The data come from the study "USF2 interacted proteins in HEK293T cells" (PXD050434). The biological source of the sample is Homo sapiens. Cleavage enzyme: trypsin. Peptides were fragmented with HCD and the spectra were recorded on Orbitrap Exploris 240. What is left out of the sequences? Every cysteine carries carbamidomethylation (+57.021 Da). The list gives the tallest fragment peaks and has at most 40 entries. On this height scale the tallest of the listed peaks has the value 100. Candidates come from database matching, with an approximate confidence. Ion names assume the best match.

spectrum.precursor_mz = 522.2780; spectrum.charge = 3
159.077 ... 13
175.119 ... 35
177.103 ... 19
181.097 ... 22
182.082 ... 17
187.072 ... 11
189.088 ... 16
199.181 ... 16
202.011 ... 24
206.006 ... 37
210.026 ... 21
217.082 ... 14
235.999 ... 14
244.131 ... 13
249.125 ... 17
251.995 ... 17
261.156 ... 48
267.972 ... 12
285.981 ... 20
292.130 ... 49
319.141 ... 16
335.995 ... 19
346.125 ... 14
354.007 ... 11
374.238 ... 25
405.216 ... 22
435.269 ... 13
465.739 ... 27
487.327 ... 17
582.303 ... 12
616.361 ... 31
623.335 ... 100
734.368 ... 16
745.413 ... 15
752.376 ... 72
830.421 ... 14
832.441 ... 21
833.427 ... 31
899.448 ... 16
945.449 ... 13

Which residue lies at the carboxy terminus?
Lysine, written K.

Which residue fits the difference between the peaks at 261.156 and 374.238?
The gap amounts to 113.082; the matching residue is leucine or isoleucine (L/I) at residue mass 113.084.

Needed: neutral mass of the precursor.
With 1.00728 as the proton mass, (m/z − 1.00728) × 3 = 1563.812 Da.

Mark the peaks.
244.131 y(2)-NH3 | 261.156 y(2) | 292.130 b(2) | 346.125 int SEE | 374.238 y(3) | 405.216 b(3) | 487.327 y(4) | 616.361 y(5) | 745.413 y(6) | 832.441 y(7)

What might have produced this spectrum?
{"YQLLSGASEELLNK": "high"}

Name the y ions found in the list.
y2, y3, y4, y5, y6 and y7.

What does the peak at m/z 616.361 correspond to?
m/z 616.361, ion y(5), the last 5 residues (ELLNK), charge 1+.

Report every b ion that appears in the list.
b2 and b3.